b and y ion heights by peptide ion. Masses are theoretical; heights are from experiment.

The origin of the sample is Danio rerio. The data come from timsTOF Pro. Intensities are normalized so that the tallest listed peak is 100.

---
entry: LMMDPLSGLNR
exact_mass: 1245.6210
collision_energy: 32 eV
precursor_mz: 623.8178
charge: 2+
mz_array: [245.132,289.162,376.172,459.267,491.199,546.299,588.252,659.383,756.436,871.463,958.474,1002.504]
intensity_array: [25.1,15.2,21.7,12.4,2.8,19.2,3.4,24.1,100.0,24.8,2.8,11.8]
assignment: ["b2+","y2+","b3+","y4+","b4+","y5+","b5+","y6+","y7+","y8+","b9+","y9+"]

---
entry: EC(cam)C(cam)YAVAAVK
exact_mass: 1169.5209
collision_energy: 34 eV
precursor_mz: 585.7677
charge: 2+
mz_array: [246.181,290.081,317.218,388.255,450.111,487.324,558.361,613.174,684.212,721.424,783.280,854.317,881.455,925.354,1041.486]
intensity_array: [29.9,22.6,42.1,86.4,21.7,52.1,100.0,5.4,5.0,95.9,5.4,5.4,36.2,5.9,9.5]
assignment: ["y2+","b2+","y3+","y4+","b3+","y5+","y6+","b4+","b5+","y7+","b6+","b7+","y8+","b8+","y9+"]

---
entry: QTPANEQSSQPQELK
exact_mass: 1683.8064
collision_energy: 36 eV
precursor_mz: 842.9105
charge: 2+
mz_array: [230.114,260.197,327.166,389.239,398.203,512.246,517.298,614.351,641.289,742.409,769.348,829.441,856.380,916.473,943.412,1044.532,1071.470,1173.575,1287.618,1358.655,1455.707]
intensity_array: [11.5,25.8,9.1,48.0,11.9,12.8,22.2,100.0,7.6,17.3,12.5,19.5,4.9,10.6,3.0,11.9,6.4,6.1,3.3,2.7,8.8]
assignment: ["b2+","y2+","b3+","y3+","b4+","b5+","y4+","y5+","b6+","y6+","b7+","y7+","b8+","y8+","b9+","y9+","b10+","y10+","y11+","y12+","y13+"]

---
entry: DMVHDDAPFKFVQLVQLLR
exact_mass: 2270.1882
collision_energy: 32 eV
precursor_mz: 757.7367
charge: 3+
mz_array: [529.346,713.256,741.498,822.398,869.557,895.004,968.625,1115.693,1156.509]
intensity_array: [23.7,29.0,86.9,26.3,23.7,100.0,68.4,29.0,23.7]
assignment: ["y4+","b6+","y6+","b14++","y7+","y15++","y8+","y9+","b10+"]

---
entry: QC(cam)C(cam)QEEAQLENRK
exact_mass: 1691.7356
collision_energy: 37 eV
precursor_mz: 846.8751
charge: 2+
mz_array: [289.096,417.257,449.127,546.299,577.186,659.383,787.442,835.271,858.479,906.308,987.522,1116.564,1147.451,1244.623,1404.654]
intensity_array: [20.0,90.0,44.0,72.0,100.0,58.0,52.0,50.0,46.0,40.0,52.0,22.0,38.0,46.0,28.0]
assignment: ["b2+","y3+","b3+","y4+","b4+","y5+","y6+","b6+","y7+","b7+","y8+","y9+","b9+","y10+","y11+"]

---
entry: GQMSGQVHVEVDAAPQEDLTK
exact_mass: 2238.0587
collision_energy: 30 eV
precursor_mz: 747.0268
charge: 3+
mz_array: [186.087,317.128,361.245,404.160,415.716,451.235,476.271,527.243,576.777,589.240,605.314,634.290,658.322,669.809,688.308,705.328,707.857,733.373,776.386,817.883,825.367,825.920,830.425,889.950,901.463,918.460,924.436,961.976,972.500,1027.497,1053.478,1087.527,1315.638,1338.611,1409.648]
intensity_array: [35.4,13.5,18.2,21.9,100.0,12.5,23.4,10.9,24.5,13.5,14.6,28.1,12.5,32.3,11.5,26.6,6.2,6.2,10.4,16.7,5.2,18.2,33.9,17.2,16.1,38.0,6.2,34.9,33.9,58.8,16.1,9.9,4.7,4.7,4.7]
assignment: ["b2+","b3+","y3+","b4+","y7++","y8++","y4+","b10++","b11++","b6+","y5+","b12++","y12++","b13++","b7+","b14++","y13++","y6+","y14++","b16++","b8+","y15++","y7+","y16++","y8+","y17++","b9+","y18++","y9+","y19++","b10+","y10+","y12+","b13+","b14+"]

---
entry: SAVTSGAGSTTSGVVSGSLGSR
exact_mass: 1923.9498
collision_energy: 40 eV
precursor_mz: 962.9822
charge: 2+
mz_array: [258.145,319.172,359.193,432.257,446.225,503.246,519.289,574.283,576.310,631.305,663.342,718.337,762.410,819.384,861.479,918.500,920.432,1005.532,1007.464,1106.580,1163.554,1294.660]
intensity_array: [51.2,23.3,67.4,65.1,27.9,54.6,55.8,48.8,43.0,77.9,51.2,34.9,100.0,52.3,60.4,27.9,57.0,30.2,62.8,70.9,12.8,11.6]
assignment: ["b3+","y3+","b4+","y4+","b5+","b6+","y5+","b7+","y6+","b8+","y7+","b9+","y8+","b10+","y9+","y10+","b11+","y11+","b12+","y12+","b14+","y14+"]

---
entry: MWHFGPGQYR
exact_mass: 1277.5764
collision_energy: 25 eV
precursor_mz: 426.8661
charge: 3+
mz_array: [310.661,318.127,330.142,338.182,407.179,455.186,466.241,471.208,481.236,523.262,574.275,602.254,620.315,659.276,677.337,813.350,824.405,961.464]
intensity_array: [53.9,21.0,22.0,74.9,25.1,32.3,41.5,37.4,33.8,100.0,57.4,6.7,30.8,23.6,57.4,21.0,58.0,5.6]
assignment: ["y5++","b2+","b5++","y2+","b7++","b3+","y3+","b8++","y8++","y4+","y9++","b4+","y5+","b5+","y6+","b7+","y7+","y8+"]

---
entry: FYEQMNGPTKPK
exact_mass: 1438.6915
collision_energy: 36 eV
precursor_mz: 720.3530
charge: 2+
mz_array: [244.166,311.139,372.261,440.182,473.308,568.240,570.361,627.382,699.281,741.425,813.324,870.345,872.466,1000.524,1129.567,1196.541]
intensity_array: [62.8,100.0,23.1,51.8,5.0,67.3,5.0,33.2,34.2,18.6,12.6,20.1,9.5,26.1,4.5,16.1]
assignment: ["y2+","b2+","y3+","b3+","y4+","b4+","y5+","y6+","b5+","y7+","b6+","b7+","y8+","y9+","y10+","b10+"]

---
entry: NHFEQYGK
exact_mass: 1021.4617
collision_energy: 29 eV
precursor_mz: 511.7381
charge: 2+
mz_array: [252.109,367.198,399.178,495.256,528.220,624.299,656.279,771.367,819.342,876.363,908.426]
intensity_array: [15.1,100.0,16.3,69.8,60.4,34.9,29.1,79.1,22.1,25.6,65.1]
assignment: ["b2+","y3+","b3+","y4+","b4+","y5+","b5+","y6+","b6+","b7+","y7+"]

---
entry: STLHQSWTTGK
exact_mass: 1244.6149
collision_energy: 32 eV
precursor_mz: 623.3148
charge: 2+
mz_array: [305.182,406.230,439.230,567.289,592.309,654.321,679.341,807.400,840.400,941.448,944.458,1042.495,1057.542]
intensity_array: [59.1,100.0,16.9,69.0,71.8,60.5,64.8,54.9,60.5,73.2,69.0,31.0,40.8]
assignment: ["y3+","y4+","b4+","b5+","y5+","b6+","y6+","y7+","b7+","b8+","y8+","b9+","y9+"]

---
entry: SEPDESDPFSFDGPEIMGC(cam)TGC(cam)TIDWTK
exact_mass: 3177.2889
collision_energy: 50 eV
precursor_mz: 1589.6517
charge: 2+
mz_array: [429.162,434.240,549.267,558.204,645.236,662.351,760.263,857.316,980.451,1353.512]
intensity_array: [38.5,69.2,29.2,36.9,26.1,100.0,18.5,67.7,13.8,36.9]
assignment: ["b4+","y3+","y4+","b5+","b6+","y5+","b7+","b8+","y8+","b12+"]

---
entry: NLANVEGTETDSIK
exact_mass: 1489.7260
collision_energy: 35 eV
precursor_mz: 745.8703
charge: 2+
mz_array: [228.134,299.171,347.229,413.214,462.256,512.283,563.304,641.325,692.346,793.394,850.415,928.437,979.458,1078.526,1144.512,1192.569,1263.606,1376.690]
intensity_array: [63.5,100.0,42.8,17.5,55.6,90.5,65.1,46.0,76.2,17.5,98.4,31.7,81.0,17.5,34.9,15.9,14.3,61.9]
assignment: ["b2+","b3+","y3+","b4+","y4+","b5+","y5+","b6+","y6+","y7+","y8+","b9+","y9+","y10+","b11+","y11+","y12+","y13+"]